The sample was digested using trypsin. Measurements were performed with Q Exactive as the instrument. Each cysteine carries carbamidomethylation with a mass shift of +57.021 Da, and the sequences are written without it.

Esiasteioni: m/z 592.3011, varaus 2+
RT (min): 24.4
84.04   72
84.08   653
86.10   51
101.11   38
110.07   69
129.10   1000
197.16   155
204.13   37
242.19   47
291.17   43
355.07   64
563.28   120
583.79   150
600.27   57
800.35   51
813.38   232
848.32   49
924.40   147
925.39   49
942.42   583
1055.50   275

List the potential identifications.
- KIESYGSQSGK (secure, 99%)

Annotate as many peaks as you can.
204.13	y2
291.17	y3
563.28	y6
813.38	y8
942.42	y9
1055.50	y10
242.19	b2
129.10	y1-H2O
924.40	y9-H2O
925.39	y9-NH3
101.11	a1
583.79	p-NH3 2+
84.04	imm. E-H2O
84.08	imm. K-NH3
86.10	imm. L/I

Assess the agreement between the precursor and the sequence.
Since the calculated m/z is 592.3013, the error works out to -0.4 ppm.

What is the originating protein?
Peptidyl-prolyl cis-trans isomerase (Cyp1, P25007), residues 204 to 214; number of other genes with the same peptide: 1.

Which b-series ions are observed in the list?
b2.